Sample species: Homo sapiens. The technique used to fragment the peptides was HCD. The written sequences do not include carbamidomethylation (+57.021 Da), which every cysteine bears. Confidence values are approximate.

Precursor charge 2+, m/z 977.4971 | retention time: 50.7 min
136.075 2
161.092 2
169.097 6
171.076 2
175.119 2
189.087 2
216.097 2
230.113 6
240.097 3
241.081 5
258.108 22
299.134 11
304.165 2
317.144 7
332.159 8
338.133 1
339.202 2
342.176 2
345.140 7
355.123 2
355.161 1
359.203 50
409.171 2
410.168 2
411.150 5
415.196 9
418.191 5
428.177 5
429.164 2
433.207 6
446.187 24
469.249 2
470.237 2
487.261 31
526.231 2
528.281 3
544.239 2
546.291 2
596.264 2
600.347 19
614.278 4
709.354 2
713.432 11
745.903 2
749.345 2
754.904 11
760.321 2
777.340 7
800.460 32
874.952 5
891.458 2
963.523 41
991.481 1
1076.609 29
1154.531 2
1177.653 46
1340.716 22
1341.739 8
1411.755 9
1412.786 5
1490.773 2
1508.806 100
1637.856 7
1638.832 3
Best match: TSQEPAYTLYSLIQPSR, 99%
Chemical formula: C87H136N22O29; Theoretical neutral mass: 1952.9844 Da; Precursor mass error: -2.4 ppm; Cleavages seen: 14 of 16; Protein match: Natural killer cell receptor 2B4 (CD244, Q9BZW8); Protein positions: 308-324; Protein's organism: Homo sapiens; Neutral mass: 1952.980 Da
Fragment assignments:
- Imm-Y, 136.075
- a2, 161.092
- internal PA, 169.097
- b2-H2O, 171.076
- y1, 175.119
- b2, 189.087
- internal SQ, 216.097
- internal QE-CO, 230.113
- internal QE-H2O, 240.097
- internal QE, 258.108
- b3-H2O, 299.134
- b3, 317.144
- internal PAY, 332.159
- internal IQP, 339.202
- y3-NH3, 342.176
- internal SQE, 345.140
- internal QEP, 355.161
- y3, 359.203
- a4, 418.191
- b4-H2O, 428.177
- b4-NH3, 429.164
- internal PAYT, 433.207
- b4, 446.187
- y4-H2O, 469.249
- y4-NH3, 470.237
- y4, 487.261
- internal PAYTL, 546.291
- b6-H2O, 596.264
- y5, 600.347
- b6, 614.278
- internal PAYTLY, 709.354
- y6, 713.432
- y13-H2O^2, 745.903
- a7, 749.345
- y13^2, 754.904
- b7-NH3, 760.321
- b7, 777.340
- y7, 800.460
- y15-NH3^2, 874.952
- y8, 963.523
- b9, 991.481
- y9, 1076.609
- b10, 1154.531
- y10, 1177.653
- y11, 1340.716
- y12, 1411.755
- y13, 1508.806
- y14, 1637.856